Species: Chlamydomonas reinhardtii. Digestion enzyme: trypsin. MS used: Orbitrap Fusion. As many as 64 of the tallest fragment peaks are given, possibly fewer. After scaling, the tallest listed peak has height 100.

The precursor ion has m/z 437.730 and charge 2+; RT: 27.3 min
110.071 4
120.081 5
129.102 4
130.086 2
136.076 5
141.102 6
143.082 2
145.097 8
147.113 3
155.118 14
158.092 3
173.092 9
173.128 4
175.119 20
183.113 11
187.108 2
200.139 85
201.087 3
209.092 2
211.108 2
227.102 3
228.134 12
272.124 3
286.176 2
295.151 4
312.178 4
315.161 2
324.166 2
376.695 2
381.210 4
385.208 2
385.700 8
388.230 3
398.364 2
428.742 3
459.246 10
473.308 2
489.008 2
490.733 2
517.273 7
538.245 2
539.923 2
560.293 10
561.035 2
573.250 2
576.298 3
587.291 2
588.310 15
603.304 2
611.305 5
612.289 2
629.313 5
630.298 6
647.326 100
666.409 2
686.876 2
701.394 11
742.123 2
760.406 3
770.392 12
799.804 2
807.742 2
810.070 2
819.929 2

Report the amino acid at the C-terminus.
Residue: arginine (R).

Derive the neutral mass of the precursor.
In daltons, 873.445, from (m/z − 1.00728) × 2.

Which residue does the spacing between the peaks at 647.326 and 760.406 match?
Gap of 113.080 observed, consistent with residue mass 113.084 for leucine or isoleucine (L/I).

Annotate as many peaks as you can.
175.12: y1, 312.18: y2, 459.25: y3, 560.29: y4, 647.33: y5, 324.17: y5++, 760.41: y6, 228.13: b2, 158.09: y1-NH3, 295.15: y2-NH3, 629.31: y5-H2O, 630.30: y5-NH3, 211.11: b2-NH3, 200.14: a2, 110.07: immonium H, 120.08: immonium F

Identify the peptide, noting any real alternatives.
NISTFHR
Confidence: 99%

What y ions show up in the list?
y1, y2, y3, y4, y5 and y6.

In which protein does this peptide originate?
H(+)-transporting two-sector ATPase (CHLRE_10g461050v5, A8I164), residues 537 to 543.